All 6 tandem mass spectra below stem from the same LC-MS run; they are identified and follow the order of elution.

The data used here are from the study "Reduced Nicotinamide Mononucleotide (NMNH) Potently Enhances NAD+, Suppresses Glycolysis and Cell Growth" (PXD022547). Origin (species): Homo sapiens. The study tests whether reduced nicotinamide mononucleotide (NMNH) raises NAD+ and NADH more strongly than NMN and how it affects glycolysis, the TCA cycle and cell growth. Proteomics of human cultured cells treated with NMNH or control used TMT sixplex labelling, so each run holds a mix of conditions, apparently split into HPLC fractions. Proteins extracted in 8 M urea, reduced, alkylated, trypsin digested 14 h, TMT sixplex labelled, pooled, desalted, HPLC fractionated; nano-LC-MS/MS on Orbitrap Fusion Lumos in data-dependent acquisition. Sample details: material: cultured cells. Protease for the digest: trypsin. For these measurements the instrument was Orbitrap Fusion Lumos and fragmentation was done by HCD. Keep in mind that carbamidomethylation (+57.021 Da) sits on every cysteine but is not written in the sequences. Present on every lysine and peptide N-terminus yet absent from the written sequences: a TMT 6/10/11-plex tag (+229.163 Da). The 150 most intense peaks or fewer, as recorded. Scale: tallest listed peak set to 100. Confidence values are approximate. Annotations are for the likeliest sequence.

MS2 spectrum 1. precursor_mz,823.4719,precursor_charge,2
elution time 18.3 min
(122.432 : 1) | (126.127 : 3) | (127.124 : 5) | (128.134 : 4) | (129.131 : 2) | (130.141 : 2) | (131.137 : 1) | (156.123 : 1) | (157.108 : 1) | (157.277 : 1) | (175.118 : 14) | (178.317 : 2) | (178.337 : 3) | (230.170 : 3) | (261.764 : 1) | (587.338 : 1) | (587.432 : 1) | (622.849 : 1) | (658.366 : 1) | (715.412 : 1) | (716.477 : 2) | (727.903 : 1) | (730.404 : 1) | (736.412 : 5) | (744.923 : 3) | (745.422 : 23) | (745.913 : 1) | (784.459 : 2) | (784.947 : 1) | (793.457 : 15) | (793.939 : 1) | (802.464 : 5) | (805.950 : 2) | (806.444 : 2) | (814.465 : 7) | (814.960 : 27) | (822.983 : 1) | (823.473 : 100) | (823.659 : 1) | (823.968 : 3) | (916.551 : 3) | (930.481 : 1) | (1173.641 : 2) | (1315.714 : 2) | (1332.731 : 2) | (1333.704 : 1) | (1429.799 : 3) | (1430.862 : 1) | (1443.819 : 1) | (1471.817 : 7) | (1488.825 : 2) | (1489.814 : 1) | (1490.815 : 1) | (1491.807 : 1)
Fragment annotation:
- y1 +R, 175.118
- y6, 730.404
- y8 +AE, 930.481
- b1 +K, 587.432
- b2 +E, 716.477
- b4 +AE, 916.551
- b6 +QE, 1173.641
- b6++, 587.338
- b7++ +A, 622.849
- b8 +A, 1315.714
- b8++, 658.366
- b9 +R, 1471.817
- b9++, 736.412
- y1-H2O, 157.108
- b9-NH3++, 727.903
- precursor-H2O++, 814.465
- precursor-NH3++, 814.960
- precursor++, 823.473
- tag ion, 230.170
- reporter, 126.127
- reporter, 127.124
- reporter, 128.134
- reporter, 129.131
- reporter, 130.141
- reporter, 131.137
- precursor++ isotope, 823.968
Candidate: KEAEQEAARR [very strong]
Theoretical neutral mass: 1644.9313 Da | Taxon: Homo sapiens

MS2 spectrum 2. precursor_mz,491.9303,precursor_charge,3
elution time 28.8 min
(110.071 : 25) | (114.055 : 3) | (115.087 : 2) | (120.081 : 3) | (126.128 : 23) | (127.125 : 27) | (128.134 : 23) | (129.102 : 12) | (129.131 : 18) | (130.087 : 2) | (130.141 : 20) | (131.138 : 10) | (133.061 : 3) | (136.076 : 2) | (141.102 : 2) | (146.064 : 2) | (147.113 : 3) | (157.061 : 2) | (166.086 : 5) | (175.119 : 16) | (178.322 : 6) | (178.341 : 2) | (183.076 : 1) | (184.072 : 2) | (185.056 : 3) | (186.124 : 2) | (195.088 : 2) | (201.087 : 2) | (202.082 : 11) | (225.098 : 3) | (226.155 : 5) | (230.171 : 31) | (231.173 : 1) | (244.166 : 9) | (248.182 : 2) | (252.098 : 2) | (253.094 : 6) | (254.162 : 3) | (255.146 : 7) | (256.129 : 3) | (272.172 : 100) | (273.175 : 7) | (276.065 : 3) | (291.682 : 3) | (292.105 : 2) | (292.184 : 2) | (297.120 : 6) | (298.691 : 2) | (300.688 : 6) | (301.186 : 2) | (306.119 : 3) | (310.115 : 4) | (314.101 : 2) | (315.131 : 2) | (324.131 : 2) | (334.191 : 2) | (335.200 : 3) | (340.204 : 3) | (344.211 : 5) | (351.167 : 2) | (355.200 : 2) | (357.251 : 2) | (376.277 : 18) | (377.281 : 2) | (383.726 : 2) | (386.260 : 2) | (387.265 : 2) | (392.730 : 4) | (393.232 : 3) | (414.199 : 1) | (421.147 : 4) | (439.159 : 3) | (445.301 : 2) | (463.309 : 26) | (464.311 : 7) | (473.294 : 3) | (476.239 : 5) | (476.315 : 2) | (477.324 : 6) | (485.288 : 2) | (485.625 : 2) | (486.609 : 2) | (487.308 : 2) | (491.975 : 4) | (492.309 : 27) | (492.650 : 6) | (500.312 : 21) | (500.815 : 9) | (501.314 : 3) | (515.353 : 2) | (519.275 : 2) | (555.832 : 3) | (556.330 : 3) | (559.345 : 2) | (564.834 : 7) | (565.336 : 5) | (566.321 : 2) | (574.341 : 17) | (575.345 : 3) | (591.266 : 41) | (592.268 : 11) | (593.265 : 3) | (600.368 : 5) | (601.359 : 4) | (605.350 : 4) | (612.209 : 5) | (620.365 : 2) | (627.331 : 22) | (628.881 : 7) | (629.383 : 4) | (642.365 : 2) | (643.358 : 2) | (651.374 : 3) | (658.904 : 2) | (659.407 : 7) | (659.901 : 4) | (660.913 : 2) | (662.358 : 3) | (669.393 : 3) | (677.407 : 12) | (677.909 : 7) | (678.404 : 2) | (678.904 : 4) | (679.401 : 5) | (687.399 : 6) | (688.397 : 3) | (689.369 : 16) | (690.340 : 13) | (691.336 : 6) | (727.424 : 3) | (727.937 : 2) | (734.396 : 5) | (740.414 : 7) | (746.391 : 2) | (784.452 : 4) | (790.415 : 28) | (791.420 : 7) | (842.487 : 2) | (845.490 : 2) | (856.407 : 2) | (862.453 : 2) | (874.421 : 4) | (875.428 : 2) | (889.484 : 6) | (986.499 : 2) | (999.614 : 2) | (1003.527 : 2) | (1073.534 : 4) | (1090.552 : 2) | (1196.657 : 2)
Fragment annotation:
- y1 +K, 376.277
- y2 +S, 463.309
- y3 +H, 600.368
- y3++, 300.688
- y4 +S, 687.399
- y5 +P, 784.452
- y5++, 392.730
- b2 +MD, 476.239
- b3 +D, 591.266
- b4 +V, 690.340
- b6 +PS, 874.421
- y2-H2O, 445.301
- y3-H2O++, 291.682
- y4-H2O, 669.393
- y4-H2O++, 335.200
- y5-H2O++, 383.726
- b6-H2O, 856.407
- imm. H, 110.071
- tag ion, 230.171
- reporter, 126.128
- reporter, 127.125
- reporter, 128.134
- reporter, 129.131
- reporter, 130.141
- reporter, 131.138
- tag ion isotope, 231.173
- y3-H2O++ isotope, 292.184
- y1 isotope, 377.281
- y5++ isotope, 393.232
- y2 isotope, 464.311
- b3 isotope, 592.268
- y4 isotope, 688.397
- b6 isotope, 875.428
Candidate: MDDVPSHSK [very strong]
Theoretical neutral mass: 1472.7699 Da | Taxon: Homo sapiens

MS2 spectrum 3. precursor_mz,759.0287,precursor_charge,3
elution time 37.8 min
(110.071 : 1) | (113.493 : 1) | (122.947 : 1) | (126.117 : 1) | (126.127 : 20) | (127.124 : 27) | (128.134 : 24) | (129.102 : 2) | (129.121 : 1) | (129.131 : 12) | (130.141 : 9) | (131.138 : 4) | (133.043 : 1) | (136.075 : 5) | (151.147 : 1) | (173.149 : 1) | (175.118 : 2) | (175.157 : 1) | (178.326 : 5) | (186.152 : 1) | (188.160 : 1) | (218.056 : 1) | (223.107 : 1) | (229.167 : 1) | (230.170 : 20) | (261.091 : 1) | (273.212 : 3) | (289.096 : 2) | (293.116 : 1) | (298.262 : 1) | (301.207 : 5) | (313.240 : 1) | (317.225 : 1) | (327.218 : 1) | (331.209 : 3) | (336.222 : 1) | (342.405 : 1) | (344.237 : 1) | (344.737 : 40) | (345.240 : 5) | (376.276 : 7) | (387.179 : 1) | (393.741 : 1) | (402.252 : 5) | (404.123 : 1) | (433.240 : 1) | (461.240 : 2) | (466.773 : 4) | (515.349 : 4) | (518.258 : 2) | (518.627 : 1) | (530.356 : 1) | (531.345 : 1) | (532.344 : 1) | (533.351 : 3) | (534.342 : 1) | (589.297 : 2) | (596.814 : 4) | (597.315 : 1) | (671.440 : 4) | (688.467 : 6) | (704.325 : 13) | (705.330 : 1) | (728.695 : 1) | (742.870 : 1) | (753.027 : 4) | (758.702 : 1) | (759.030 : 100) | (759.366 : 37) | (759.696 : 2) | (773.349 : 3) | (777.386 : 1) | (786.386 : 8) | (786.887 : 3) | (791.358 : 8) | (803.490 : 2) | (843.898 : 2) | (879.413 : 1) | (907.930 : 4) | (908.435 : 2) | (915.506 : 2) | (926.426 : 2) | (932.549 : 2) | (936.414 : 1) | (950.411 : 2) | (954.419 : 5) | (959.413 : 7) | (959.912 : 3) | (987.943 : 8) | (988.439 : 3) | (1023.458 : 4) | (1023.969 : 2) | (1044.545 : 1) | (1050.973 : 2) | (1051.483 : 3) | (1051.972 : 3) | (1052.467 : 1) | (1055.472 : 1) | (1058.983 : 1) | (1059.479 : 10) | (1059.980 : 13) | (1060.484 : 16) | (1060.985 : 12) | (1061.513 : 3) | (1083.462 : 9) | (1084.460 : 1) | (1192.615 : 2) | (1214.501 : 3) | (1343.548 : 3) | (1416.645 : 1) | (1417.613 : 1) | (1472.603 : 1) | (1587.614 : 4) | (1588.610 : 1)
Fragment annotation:
- y1 +K, 376.276
- y4 +GVR, 688.467
- y4++, 344.737
- y5 +D, 803.490
- y5++, 402.252
- y6 +E, 932.549
- y6++, 466.773
- y8 +ME, 1192.615
- y8++, 596.814
- y10++ +YE, 742.870
- y11++ +S, 786.386
- y12++ +D, 843.898
- y13++ +A, 879.413
- y14++ +G, 907.930
- y15++ +C, 987.943
- b1 +A, 301.207
- b2 +C, 461.240
- b3 +G, 518.258
- b4 +A, 589.297
- b5 +D, 704.325
- b6 +S, 791.358
- b7 +Y, 954.419
- b8 +E, 1083.462
- b9 +M, 1214.501
- b10 +E, 1343.548
- b11 +E, 1472.603
- b12 +D, 1587.614
- b15++ +GVR, 950.411
- y2-NH3, 515.349
- y4-NH3, 671.440
- y4-NH3++, 336.222
- y5-NH3++, 393.741
- y6-NH3, 915.506
- y7-NH3, 1044.545
- y11-H2O++, 777.386
- b6-H2O, 773.349
- b7-H2O, 936.414
- a1, 273.212
- a2, 433.240
- a7, 926.426
- a8, 1055.472
- precursor-H2O+++, 753.027
- precursor+++, 759.030
- internal-EM, 261.091
- internal-CGA, 289.096
- internal-YE, 293.116
- internal-CGAD, 404.123
- imm. C(cam), 133.043
- imm. Y, 136.075
- tag ion, 230.170
- reporter, 126.117
- reporter, 126.127
- reporter, 127.124
- reporter, 128.134
- reporter, 129.131
- reporter, 130.141
- reporter, 131.138
- y4++ isotope, 345.240
- y8++ isotope, 597.315
- b5 isotope, 705.330
- precursor+++ isotope, 759.366
- precursor+++ 2nd isotope, 759.696
- y11++ isotope, 786.887
- y14++ isotope, 908.435
- y15++ isotope, 988.439
- b8 isotope, 1084.460
- b12 isotope, 1588.610
Candidate: ACGADSYEMEEDGVRK [very strong]
Theoretical neutral mass: 2274.0662 Da | Taxon: Homo sapiens

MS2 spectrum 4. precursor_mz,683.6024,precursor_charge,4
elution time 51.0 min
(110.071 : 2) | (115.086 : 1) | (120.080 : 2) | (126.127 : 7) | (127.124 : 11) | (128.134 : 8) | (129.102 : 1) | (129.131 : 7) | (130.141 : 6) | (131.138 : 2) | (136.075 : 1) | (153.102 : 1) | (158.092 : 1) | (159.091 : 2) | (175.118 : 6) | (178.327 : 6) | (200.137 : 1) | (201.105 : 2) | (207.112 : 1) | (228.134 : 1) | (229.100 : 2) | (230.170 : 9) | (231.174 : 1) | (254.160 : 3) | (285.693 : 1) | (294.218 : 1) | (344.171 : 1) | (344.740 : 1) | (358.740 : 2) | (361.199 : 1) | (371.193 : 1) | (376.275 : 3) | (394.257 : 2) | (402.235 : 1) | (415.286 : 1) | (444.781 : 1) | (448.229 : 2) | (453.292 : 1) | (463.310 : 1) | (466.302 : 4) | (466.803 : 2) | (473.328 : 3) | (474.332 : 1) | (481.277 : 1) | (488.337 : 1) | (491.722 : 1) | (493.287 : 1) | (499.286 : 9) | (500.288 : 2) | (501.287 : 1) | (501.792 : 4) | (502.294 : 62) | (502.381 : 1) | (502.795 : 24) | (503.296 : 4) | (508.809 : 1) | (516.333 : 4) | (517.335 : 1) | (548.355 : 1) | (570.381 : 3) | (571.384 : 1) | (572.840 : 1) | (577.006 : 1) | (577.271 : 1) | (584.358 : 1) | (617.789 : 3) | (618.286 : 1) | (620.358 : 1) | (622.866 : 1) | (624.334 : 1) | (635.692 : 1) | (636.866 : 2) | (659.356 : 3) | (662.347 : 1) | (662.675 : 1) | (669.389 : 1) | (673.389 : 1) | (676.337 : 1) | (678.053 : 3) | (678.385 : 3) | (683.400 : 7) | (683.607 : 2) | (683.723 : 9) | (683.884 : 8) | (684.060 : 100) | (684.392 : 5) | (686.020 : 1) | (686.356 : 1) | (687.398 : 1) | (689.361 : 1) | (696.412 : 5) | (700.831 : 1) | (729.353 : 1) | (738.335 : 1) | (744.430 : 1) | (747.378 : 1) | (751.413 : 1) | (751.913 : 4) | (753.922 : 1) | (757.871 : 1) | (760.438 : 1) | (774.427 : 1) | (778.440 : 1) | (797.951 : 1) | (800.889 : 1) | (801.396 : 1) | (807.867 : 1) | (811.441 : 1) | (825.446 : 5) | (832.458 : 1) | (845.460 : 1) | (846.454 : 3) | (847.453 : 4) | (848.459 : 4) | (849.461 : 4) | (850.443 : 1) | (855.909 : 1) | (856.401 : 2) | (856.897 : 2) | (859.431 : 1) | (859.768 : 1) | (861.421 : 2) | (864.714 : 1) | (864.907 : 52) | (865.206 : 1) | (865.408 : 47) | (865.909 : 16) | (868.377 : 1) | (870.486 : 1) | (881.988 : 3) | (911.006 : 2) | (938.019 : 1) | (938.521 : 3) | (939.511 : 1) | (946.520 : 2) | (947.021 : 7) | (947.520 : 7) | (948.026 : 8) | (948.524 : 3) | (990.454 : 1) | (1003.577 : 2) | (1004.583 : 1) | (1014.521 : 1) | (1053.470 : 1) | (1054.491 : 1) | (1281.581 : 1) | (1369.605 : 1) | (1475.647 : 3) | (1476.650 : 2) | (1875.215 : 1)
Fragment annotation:
- y1 +R, 175.118
- y2 +W, 361.199
- y3 +S, 448.229
- y4 +E, 577.271
- y5 +V, 676.337
- y6 +A, 747.378
- y7 +N, 861.421
- y8 +E, 990.454
- y12, 1475.647
- y12++, 738.335
- y14++ +PR, 864.907
- b1++ +K, 294.218
- b2++ +E, 358.740
- b3++ +A, 394.257
- b4++ +T, 444.781
- b5 +D, 1003.577
- b5++, 502.294
- b12+++, 624.334
- b13+++ +N, 662.347
- b14+++ +A, 686.020
- y1-NH3, 158.092
- y2-NH3, 344.171
- y6-H2O, 729.353
- y13-NH3++, 807.867
- y14-H2O++, 855.909
- y14-NH3++, 856.401
- b5-H2O++, 493.287
- b7-NH3++, 620.358
- internal-PR, 254.160
- imm. W, 159.091
- tag ion, 230.170
- reporter, 126.127
- reporter, 127.124
- reporter, 128.134
- reporter, 129.131
- reporter, 130.141
- reporter, 131.138
- tag ion isotope, 231.174
- b5++ isotope, 502.795
- b5++ 2nd isotope, 503.296
- b14+++ isotope, 686.356
- y14-NH3++ isotope, 856.897
- y14++ isotope, 865.408
- y14++ 2nd isotope, 865.909
- b5 isotope, 1004.583
- y12 isotope, 1476.650
Candidate: KEATDPRPCEVENAVESWR [very strong]
Theoretical neutral mass: 2730.3801 Da | Taxon: Homo sapiens

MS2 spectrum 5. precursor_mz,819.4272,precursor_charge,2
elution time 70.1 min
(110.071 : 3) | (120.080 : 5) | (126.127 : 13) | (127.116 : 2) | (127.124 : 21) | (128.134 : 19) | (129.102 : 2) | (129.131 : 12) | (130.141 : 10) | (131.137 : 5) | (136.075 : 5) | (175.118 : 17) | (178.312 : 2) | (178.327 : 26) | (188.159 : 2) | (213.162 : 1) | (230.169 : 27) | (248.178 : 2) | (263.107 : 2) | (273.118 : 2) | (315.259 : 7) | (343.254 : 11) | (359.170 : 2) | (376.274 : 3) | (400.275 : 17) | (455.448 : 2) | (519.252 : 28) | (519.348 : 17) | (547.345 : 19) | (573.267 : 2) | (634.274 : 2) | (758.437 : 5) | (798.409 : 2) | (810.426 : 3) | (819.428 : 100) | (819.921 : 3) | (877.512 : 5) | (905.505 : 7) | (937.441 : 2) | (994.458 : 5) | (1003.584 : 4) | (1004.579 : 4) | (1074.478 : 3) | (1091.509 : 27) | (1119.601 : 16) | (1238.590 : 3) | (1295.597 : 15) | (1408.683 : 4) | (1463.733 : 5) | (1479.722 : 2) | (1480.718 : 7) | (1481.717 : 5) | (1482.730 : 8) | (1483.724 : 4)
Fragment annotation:
- y1 +R, 175.118
- y4 +TQD, 519.252
- y5 +D, 634.274
- y8 +GFV, 937.441
- y9 +G, 994.458
- y10 +P, 1091.509
- y11 +F, 1238.590
- y12 +G, 1295.597
- b1 +L, 343.254
- b2 +G, 400.275
- b3 +F, 547.345
- b6 +PGG, 758.437
- b7 +F, 905.505
- b9 +VD, 1119.601
- b12 +TQD, 1463.733
- y2-NH3, 273.118
- y10-NH3, 1074.478
- a1, 315.259
- a3, 519.348
- a7, 877.512
- precursor-H2O++, 810.426
- precursor++, 819.428
- internal-GFPG, 359.170
- internal-PGGFVD, 573.267
- imm. F, 120.080
- tag ion, 230.169
- reporter, 126.127
- reporter, 127.124
- reporter, 128.134
- reporter, 129.131
- reporter, 130.141
- reporter, 131.137
Candidate: LGFPGGFVDTQDR [very strong]
Theoretical neutral mass: 1636.8412 Da | Taxon: Homo sapiens

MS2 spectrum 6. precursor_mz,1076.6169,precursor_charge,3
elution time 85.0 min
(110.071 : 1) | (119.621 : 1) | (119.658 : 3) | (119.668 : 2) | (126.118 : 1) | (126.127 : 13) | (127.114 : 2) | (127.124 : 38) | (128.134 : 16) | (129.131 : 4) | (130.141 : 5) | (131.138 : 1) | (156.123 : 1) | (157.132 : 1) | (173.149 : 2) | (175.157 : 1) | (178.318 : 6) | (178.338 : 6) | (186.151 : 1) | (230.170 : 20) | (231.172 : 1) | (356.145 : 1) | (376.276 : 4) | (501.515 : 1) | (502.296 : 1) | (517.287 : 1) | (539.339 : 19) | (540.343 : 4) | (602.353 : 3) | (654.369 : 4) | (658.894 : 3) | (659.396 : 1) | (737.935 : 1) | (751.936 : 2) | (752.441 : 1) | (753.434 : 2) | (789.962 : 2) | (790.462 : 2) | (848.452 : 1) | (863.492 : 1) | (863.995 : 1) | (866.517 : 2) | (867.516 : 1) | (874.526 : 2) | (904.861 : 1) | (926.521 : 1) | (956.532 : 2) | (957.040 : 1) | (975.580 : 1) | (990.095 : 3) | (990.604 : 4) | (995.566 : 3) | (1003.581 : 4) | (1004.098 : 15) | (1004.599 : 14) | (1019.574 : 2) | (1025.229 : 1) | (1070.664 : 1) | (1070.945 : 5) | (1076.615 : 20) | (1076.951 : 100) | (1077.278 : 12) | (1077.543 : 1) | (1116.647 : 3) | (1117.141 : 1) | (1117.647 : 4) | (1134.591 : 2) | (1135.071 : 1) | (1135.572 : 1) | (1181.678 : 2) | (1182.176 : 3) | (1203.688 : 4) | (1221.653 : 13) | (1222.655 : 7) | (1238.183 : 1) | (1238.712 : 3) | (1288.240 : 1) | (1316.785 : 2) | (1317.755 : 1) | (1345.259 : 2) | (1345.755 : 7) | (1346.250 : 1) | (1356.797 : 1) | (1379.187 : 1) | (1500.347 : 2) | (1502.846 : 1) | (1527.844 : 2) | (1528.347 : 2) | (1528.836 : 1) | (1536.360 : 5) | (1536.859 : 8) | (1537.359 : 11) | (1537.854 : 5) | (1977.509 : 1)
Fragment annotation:
- y1 +K, 376.276
- y2 +Y, 539.339
- y3 +D, 654.369
- y4 +V, 753.434
- y5 +L, 866.517
- y6 +E, 995.566
- y8 +PE, 1221.653
- y9++ +K, 789.962
- y10++ +F, 863.492
- y11++ +W, 956.532
- b3 +SAE, 517.287
- b5 +KE, 1003.581
- b5++, 502.296
- b7 +IS, 1203.688
- b7++, 602.353
- b8 +L, 1316.785
- b8++, 658.894
- b9 +W, 1502.846
- b9++, 751.936
- b11++ +FK, 1004.098
- b14++ +PEE, 1181.678
- b17++ +LVD, 1345.259
- precursor-NH3+++, 1070.945
- precursor+++, 1076.615
- internal-PEE, 356.145
- tag ion, 230.170
- reporter, 126.118
- reporter, 126.127
- reporter, 127.124
- reporter, 128.134
- reporter, 129.131
- reporter, 130.141
- reporter, 131.138
- tag ion isotope, 231.172
- y2 isotope, 540.343
- b8++ isotope, 659.396
- b9++ isotope, 752.441
- y9++ isotope, 790.462
- y10++ isotope, 863.995
- y5 isotope, 867.516
- y11++ isotope, 957.040
- b11++ isotope, 1004.599
- b14++ isotope, 1182.176
- y8 isotope, 1222.655
- b17++ isotope, 1345.755
- b17++ 2nd isotope, 1346.250
Candidate: SAEKEISLWFKPEELVDYK [very strong]
Theoretical neutral mass: 3226.8301 Da | Taxon: Homo sapiens